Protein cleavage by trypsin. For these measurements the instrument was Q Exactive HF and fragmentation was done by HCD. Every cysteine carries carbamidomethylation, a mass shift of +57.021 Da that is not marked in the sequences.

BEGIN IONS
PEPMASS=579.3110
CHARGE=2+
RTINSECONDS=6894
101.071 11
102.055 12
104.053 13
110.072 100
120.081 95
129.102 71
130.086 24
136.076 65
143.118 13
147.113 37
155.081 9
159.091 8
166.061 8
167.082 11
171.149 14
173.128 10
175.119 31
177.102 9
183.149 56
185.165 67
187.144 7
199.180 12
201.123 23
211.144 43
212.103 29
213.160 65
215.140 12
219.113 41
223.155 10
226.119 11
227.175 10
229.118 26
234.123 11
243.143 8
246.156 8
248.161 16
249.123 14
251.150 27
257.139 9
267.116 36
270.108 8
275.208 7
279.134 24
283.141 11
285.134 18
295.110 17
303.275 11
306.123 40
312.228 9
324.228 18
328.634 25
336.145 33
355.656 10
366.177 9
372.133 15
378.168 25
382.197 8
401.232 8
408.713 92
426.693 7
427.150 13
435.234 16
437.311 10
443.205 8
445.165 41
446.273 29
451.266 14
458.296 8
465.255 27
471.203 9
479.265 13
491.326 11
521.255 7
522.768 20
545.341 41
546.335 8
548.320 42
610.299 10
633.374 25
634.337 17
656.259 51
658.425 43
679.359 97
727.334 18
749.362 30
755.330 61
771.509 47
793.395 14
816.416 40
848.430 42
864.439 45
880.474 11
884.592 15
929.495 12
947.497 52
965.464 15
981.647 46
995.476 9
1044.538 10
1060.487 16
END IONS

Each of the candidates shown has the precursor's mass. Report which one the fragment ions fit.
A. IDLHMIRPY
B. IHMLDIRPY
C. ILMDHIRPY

A.

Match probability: 99%
Assigned peaks: y2 = 279.134; y3 = 435.234; y4 = 548.320; y5 = 679.359; y6 = 816.416; y6++ = 408.713; y7 = 929.495; y7++ = 465.255; y8 = 1044.538; y8++ = 522.768; b2 = 229.118; b4 = 479.265; b5 = 610.299; a2 = 201.123; a4 = 451.266; DLH internal = 366.177; MIR internal = 401.232; immonium M = 104.053; immonium H = 110.072; immonium Y = 136.076